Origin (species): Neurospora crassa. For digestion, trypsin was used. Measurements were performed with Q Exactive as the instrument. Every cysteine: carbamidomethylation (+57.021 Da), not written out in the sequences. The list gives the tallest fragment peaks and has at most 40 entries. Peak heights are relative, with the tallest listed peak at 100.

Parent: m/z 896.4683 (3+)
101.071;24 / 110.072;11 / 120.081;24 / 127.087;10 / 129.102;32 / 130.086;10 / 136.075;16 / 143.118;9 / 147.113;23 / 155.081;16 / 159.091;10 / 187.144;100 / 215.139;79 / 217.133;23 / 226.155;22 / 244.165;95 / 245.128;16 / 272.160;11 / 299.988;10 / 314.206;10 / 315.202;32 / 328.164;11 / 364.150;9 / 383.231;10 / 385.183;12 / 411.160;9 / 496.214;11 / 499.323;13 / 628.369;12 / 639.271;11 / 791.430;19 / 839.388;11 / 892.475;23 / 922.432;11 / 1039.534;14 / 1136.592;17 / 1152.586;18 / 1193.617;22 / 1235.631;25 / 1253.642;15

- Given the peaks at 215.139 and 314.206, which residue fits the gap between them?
  The residue matching the gap of 99.067 is valine (V), residue mass 99.068.

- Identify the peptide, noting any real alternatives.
  * TLVSIGTHDLDTIQGPFTYEALAPK, 99%

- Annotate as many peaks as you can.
  - 101.071: Q immonium
- 110.072: H immonium
- 120.081: F immonium
- 127.087: int(GP-28)
- 129.102: y1-18
- 130.086: y1-17
- 136.075: Y immonium
- 147.113: y1
- 155.081: int(GP)
- 187.144: a2
- 215.139: b2
- 217.133: int(PF-28)
- 226.155: y2-18
- 244.165: y2
- 245.128: int(PF)
- 272.160: int(IGT)
- 314.206: b3
- 315.202: y3
- 364.150: int(YEA)
- 383.231: b4-18
- 411.160: int(GTHD)
- 499.323: y5
- 628.369: y6
- 791.430: y7
- 892.475: y8
- 1039.534: y9
- 1136.592: y10
- 1152.586: b11
- 1193.617: y11
- 1235.631: b12-18
- 1253.642: b12

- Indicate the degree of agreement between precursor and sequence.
  The deviation from the calculated m/z of 896.4691 is -0.9 ppm.